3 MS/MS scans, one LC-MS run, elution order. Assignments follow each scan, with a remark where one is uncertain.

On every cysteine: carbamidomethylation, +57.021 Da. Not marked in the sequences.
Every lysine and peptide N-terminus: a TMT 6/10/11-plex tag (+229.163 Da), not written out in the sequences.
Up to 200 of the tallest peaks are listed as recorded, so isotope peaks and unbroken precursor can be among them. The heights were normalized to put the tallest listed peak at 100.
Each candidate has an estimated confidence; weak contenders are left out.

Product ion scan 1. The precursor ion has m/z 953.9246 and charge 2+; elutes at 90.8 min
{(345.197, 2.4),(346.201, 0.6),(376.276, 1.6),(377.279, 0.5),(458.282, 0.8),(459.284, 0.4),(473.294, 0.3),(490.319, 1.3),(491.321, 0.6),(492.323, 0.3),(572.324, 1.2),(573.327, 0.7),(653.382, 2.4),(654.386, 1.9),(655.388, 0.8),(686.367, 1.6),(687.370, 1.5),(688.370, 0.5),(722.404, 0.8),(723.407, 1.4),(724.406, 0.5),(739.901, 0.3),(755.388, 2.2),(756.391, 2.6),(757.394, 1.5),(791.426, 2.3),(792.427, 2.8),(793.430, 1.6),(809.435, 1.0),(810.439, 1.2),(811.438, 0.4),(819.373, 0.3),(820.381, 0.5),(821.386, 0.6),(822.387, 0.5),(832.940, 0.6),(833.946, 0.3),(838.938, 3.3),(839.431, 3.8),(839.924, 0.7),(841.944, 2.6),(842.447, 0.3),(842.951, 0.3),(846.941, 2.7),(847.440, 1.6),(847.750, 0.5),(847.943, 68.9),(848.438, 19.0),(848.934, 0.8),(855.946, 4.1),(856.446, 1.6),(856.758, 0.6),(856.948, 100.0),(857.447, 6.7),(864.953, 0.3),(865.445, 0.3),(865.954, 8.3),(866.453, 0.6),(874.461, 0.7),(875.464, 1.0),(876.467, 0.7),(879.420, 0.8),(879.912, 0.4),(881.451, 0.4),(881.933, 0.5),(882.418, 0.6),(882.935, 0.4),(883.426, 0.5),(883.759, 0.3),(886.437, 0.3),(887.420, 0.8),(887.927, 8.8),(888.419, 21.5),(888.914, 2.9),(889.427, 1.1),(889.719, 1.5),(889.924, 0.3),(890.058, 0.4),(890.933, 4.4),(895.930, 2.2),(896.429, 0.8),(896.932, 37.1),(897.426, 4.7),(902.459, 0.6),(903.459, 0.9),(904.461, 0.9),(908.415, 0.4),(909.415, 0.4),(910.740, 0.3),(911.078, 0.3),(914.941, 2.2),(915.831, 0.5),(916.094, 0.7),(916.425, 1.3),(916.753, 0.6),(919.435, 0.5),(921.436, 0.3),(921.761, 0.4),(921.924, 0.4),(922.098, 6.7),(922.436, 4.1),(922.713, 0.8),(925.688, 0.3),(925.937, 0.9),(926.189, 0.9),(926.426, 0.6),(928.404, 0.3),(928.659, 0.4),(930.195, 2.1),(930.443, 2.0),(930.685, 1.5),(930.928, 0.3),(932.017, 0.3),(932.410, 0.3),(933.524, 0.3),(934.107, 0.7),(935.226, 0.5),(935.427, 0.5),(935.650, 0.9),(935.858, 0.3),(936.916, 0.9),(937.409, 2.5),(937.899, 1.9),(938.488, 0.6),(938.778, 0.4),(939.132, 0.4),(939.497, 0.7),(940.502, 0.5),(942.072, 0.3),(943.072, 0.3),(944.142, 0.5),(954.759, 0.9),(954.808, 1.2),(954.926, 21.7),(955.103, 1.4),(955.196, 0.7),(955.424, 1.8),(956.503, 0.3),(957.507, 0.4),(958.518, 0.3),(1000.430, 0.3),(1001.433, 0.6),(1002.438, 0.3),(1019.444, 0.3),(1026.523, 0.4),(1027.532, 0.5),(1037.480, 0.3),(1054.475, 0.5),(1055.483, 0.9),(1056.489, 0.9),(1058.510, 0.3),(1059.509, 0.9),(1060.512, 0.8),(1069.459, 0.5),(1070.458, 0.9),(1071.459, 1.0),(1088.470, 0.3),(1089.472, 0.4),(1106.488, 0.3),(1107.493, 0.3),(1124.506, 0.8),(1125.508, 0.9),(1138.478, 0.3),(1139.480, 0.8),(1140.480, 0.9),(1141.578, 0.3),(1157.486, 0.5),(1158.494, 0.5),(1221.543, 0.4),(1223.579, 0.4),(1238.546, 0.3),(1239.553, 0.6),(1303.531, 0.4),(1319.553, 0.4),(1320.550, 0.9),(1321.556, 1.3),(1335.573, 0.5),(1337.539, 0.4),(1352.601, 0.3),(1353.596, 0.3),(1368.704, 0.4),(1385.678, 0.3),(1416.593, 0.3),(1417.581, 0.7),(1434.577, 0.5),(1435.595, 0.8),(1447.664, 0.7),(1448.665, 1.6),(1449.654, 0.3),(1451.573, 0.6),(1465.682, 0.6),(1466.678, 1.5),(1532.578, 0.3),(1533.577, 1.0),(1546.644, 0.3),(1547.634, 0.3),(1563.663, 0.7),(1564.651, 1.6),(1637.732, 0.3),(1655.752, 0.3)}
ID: DLNNS[+79.9663]FS[+79.9663]SYNK
Match confidence: uncertain
Alternatives: DLNNS[+79.9663]FSS[+79.9663]YNK [uncertain]
Precursor neutral mass: 1905.835 Da
Identified fragments under the best match: 345.20: b1; 346.20: b1+i; 376.28: y1; 377.28: y1+i; 458.28: b2; 459.28: b2+i; 473.29: y2-NH3; 490.32: y2; 491.32: y2+i; 492.32: y2+2i; 572.32: b3; 573.33: b3+i; 653.38: y3; 654.39: y3+i; 655.39: y3+2i; 686.37: b4; 687.37: b4+i; 688.37: b4+2i; 722.40: y4-H2O; 755.39: b5-H3PO4; 809.44: y5-H3PO4; 902.46: b6-H3PO4; 956.50: y6-H3PO4; 1000.43: b6; 1054.48: y6; 1069.46: b7-H3PO4; 1319.55: b9-H3PO4

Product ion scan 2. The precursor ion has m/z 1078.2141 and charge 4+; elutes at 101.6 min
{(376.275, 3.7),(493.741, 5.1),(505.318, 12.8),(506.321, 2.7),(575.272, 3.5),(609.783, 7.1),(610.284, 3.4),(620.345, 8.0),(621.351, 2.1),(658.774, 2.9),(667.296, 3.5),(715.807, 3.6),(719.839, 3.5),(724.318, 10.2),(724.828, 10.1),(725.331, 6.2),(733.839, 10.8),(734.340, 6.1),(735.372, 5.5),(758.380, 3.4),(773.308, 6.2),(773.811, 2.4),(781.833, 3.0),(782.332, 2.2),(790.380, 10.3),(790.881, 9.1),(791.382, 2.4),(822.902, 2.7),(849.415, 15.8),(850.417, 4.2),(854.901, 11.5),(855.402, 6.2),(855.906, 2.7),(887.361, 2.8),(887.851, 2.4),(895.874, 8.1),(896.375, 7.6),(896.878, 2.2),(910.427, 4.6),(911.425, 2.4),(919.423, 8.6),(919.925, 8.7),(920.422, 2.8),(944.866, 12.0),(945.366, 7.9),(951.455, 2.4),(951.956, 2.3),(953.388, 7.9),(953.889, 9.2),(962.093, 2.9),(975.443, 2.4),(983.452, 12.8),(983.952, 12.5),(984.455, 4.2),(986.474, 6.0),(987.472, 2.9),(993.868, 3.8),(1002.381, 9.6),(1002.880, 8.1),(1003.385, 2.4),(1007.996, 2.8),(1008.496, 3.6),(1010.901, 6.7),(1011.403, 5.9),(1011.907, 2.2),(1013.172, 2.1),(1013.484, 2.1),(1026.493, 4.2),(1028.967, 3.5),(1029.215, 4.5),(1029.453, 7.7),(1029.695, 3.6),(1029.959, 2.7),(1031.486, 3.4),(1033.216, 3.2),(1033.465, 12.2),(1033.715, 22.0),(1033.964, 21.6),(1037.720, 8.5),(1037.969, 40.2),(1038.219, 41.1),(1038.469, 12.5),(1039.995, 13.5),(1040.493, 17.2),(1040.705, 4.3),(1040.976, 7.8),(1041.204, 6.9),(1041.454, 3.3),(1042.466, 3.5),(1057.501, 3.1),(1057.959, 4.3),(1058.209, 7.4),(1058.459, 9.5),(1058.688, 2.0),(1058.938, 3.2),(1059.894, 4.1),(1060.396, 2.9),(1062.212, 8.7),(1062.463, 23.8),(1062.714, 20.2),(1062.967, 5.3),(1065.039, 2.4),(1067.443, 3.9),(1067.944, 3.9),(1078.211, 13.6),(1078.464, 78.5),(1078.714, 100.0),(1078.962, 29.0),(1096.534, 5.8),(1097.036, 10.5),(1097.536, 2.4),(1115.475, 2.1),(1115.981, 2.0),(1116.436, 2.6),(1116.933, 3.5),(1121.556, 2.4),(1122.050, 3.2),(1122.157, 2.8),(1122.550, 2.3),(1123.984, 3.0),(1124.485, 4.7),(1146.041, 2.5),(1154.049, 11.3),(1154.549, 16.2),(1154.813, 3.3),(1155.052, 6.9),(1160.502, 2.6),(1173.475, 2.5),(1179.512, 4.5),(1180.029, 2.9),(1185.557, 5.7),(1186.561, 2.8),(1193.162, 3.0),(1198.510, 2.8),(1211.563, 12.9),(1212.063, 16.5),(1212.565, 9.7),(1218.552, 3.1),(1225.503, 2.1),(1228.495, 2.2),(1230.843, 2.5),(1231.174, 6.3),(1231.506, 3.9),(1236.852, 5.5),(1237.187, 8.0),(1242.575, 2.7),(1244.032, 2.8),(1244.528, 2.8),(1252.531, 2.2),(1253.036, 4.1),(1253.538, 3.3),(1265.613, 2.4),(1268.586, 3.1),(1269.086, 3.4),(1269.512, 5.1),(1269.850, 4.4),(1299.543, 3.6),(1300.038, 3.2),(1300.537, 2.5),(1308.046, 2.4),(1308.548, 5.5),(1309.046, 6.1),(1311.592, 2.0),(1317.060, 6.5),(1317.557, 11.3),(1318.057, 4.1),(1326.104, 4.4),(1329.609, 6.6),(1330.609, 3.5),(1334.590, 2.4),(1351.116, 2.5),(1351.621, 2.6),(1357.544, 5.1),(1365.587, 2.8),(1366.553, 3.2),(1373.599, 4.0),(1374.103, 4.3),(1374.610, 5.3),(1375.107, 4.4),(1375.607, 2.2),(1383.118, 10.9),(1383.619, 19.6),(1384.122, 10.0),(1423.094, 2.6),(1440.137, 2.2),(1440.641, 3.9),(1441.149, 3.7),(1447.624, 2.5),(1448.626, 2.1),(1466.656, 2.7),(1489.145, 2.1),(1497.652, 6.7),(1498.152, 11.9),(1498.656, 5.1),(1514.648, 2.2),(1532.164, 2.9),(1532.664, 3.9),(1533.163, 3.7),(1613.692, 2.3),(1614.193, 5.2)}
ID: NM[+15.9949]ASFNFQGSHIEEQILDDNNDNDS[+79.9663]YHNDDEK
Match confidence: secure
Precursor error: +1.2 ppm; Bonds covered: 25 of 31; Precursor neutral mass: 4308.827 Da; Stretches of unproven order: N1-N6, N21-D22
Identified fragments: 376.28: y1; 493.74: y6^2; 505.32: y2; 506.32: y2+i; 575.27: y7^2; 609.78: y8-H3PO4^2; 610.28: y8-H3PO4^2+i; 620.35: y3; 621.35: y3+i; 658.77: y8^2; 667.30: y9-H3PO4^2; 724.32: y10-H3PO4^2; 733.84: b11^2; 734.34: b11^2+i; 735.37: y4; 773.31: y10^2; 773.81: y10^2+i; 781.83: y11-H3PO4^2; 782.33: y11-H3PO4^2+i; 790.38: b12^2; 790.88: b12^2+i; 791.38: b12^2+2i; 849.42: y5; 850.42: y5+i; 854.90: b13^2; 855.40: b13^2+i; 855.91: b13^2+2i; 895.87: y13-H3PO4^2; 896.38: y13-H3PO4^2+i; 896.88: y13-H3PO4^2+2i; 910.43: b6; 911.43: b6+i; 919.42: b14^2; 919.93: b14^2+i; 920.42: b14^2+2i; 944.87: y13^2; 945.37: y13^2+i; 953.39: y14-H3PO4^2; 953.89: y14-H3PO4^2+i; 983.45: b15^2; 983.95: b15^2+i; 984.46: b15^2+2i; 986.47: y6; 987.47: y6+i; 993.87: y14-NH3^2; 1002.38: y14^2; 1002.88: y14^2+i; 1003.39: y14^2+2i; 1010.90: y15-H3PO4^2; 1011.40: y15-H3PO4^2+i; 1011.91: y15-H3PO4^2+2i; 1031.49: b16-NH3^2; 1040.00: b16^2; 1040.49: b16^2+i; 1057.50: b7; 1059.89: y15^2; 1060.40: y15^2+i; 1062.21: precursor-CH4SO^4; 1062.46: precursor-CH4SO^4+i; 1062.71: precursor-CH4SO^4+2i; 1062.97: precursor-CH4SO^4+3i; 1067.44: y16-H3PO4^2; 1067.94: y16-H3PO4^2+i; 1078.21: precursor^4; 1096.53: b17^2; 1097.04: b17^2+i; 1097.54: b17^2+2i; 1116.44: y16^2; 1116.93: y16^2+i; 1121.56: b8-CH4SO; 1122.55: b8-CH4SO+i; 1123.98: y17-H3PO4^2; 1124.49: y17-H3PO4^2+i; 1154.05: b18^2; 1154.55: b18^2+i; 1155.05: b18^2+2i; 1185.56: b8; 1186.56: b8+i; 1211.56: b19^2; 1212.06: b19^2+i; 1212.57: b19^2+2i; 1218.55: y8-H3PO4; 1228.50: y18-NH3^2; 1230.84: b29^3; 1231.17: b29^3+i; 1231.51: b29^3+2i; 1242.58: b9; 1252.53: y19-H3PO4^2; 1253.04: y19-H3PO4^2+i; 1253.54: y19-H3PO4^2+2i; 1265.61: b10-CH4SO; 1268.59: b20^2; 1269.09: b20^2+i; 1311.59: b10-H2O; 1317.06: y20-H3PO4^2; 1317.56: y20-H3PO4^2+i; 1318.06: y20-H3PO4^2+2i; 1329.61: b10; 1330.61: b10+i; 1357.54: y20-NH3^2; 1373.60: y21-H3PO4^2; 1374.10: y21-H3PO4^2+i; 1374.61: y21-H3PO4^2+2i; 1375.11: y21-H3PO4^2+3i; 1383.12: b22^2; 1383.62: b22^2+i; 1384.12: b22^2+2i; 1440.14: b23^2; 1440.64: b23^2+i; 1441.15: b23^2+2i; 1447.62: y10-H3PO4; 1448.63: y10-H3PO4+i; 1466.66: b11; 1489.15: b24-NH3^2; 1497.65: b24^2; 1498.15: b24^2+i; 1498.66: b24^2+2i; 1532.16: b25-H3PO4^2; 1532.66: b25-H3PO4^2+i; 1533.16: b25-H3PO4^2+2i; 1613.69: b26-H3PO4^2; 1614.19: b26-H3PO4^2+i

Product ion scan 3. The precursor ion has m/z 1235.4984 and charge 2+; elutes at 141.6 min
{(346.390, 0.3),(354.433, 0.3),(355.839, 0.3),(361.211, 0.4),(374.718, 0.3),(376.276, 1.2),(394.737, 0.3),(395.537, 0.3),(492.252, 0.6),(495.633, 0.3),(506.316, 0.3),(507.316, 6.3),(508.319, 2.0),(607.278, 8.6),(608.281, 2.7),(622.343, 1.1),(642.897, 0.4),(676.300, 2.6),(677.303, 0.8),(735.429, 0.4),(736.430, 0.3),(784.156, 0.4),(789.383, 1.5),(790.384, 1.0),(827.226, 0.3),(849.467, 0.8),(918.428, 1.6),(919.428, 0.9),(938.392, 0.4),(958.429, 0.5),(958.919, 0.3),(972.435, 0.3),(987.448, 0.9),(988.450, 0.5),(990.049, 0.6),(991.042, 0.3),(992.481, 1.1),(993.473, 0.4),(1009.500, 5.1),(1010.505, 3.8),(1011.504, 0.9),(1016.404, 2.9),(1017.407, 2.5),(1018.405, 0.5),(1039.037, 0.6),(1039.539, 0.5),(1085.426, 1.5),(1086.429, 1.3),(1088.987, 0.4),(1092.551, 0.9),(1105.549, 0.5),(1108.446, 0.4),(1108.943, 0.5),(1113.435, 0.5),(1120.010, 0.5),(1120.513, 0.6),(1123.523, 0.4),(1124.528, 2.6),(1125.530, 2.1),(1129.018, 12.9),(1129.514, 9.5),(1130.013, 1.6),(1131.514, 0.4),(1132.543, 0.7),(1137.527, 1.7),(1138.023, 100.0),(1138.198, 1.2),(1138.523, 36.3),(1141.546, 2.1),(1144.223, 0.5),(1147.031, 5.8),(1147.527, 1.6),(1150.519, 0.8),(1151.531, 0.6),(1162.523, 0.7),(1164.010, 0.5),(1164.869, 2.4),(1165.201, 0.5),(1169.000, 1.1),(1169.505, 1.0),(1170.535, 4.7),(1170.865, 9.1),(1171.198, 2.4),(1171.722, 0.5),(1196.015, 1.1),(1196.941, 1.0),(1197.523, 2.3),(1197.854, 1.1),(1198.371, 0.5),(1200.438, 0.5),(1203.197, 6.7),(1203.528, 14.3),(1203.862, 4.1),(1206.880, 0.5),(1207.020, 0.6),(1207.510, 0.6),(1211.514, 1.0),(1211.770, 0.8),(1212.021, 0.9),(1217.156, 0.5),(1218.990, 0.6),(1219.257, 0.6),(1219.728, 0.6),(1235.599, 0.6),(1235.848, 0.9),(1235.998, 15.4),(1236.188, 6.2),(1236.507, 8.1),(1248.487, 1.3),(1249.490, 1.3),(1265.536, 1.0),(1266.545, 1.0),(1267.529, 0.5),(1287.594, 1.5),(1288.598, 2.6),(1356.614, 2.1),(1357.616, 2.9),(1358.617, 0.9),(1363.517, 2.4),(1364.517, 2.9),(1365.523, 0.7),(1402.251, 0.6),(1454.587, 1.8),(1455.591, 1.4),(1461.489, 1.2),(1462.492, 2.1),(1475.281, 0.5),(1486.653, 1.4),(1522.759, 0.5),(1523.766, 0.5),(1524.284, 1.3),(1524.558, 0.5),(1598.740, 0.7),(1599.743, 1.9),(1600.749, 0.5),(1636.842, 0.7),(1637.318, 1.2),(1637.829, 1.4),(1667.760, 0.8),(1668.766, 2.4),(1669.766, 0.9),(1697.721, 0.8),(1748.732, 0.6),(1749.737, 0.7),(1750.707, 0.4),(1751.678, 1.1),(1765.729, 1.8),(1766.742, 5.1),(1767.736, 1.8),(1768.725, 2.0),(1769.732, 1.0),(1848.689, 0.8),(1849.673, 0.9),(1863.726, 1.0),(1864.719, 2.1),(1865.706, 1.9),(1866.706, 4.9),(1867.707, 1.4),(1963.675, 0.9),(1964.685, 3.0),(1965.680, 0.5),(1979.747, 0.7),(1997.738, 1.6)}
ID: MMDS[+79.9663]LES[+79.9663]YDCNLDMK
Match confidence: secure
Precursor error: +1.7 ppm; Bonds covered: 12 of 14; Precursor neutral mass: 2468.982 Da; Stretches of unproven order: S4-E6
Identified fragments: 361.21: b1; 376.28: y1; 492.25: b2; 507.32: y2; 508.32: y2+i; 607.28: b3; 608.28: b3+i; 622.34: y3; 676.30: b4-H3PO4; 677.30: b4-H3PO4+i; 735.43: y4; 736.43: y4+i; 789.38: b5-H3PO4; 790.38: b5-H3PO4+i; 849.47: y5; 918.43: b6-H3PO4; 919.43: b6-H3PO4+i; 992.48: y6-NH3; 1009.50: y6; 1010.51: y6+i; 1011.50: y6+2i; 1016.40: b6; 1017.41: b6+i; 1018.41: b6+2i; 1085.43: b7-H3PO4; 1086.43: b7-H3PO4+i; 1124.53: y7; 1125.53: y7+i; 1248.49: b8-H3PO4; 1249.49: b8-H3PO4+i; 1287.59: y8; 1356.61: y9-H3PO4; 1357.62: y9-H3PO4+i; 1358.62: y9-H3PO4+2i; 1363.52: b9-H3PO4; 1364.52: b9-H3PO4+i; 1365.52: b9-H3PO4+2i; 1454.59: y9; 1455.59: y9+i; 1461.49: b9; 1462.49: b9+i; 1598.74: y11-H3PO4; 1765.73: y12-H3PO4; 1863.73: y12; 1864.72: y12+i; 1963.68: b13

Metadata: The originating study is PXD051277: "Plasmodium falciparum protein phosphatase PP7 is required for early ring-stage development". Source organism: Plasmodium falciparum 3D7. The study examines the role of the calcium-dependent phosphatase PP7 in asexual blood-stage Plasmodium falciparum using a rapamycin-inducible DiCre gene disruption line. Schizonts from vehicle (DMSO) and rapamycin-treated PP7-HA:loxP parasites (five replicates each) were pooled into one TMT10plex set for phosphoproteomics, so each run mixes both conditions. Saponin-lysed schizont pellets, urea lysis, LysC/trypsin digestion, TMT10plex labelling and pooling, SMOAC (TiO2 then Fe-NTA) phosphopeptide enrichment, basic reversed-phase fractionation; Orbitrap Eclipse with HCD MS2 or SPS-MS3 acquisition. Sample conditions: strain: 3D7 DiCre PP7-HA:loxP; material: schizonts (saponin-lysed parasite pellet); medium: RPMI 1640 with Albumax II in human erythrocytes; extract: SMOAC phosphopeptide enrichment, basic reversed-phase fractionation; tmt channels: vehicle (DMSO) vs rapamycin-induced PP7 disruption, 5 each; fraction: fraction 4. Proteolytic enzyme: trypsin. Instrument used: Orbitrap Eclipse. Fragmentation used: CID.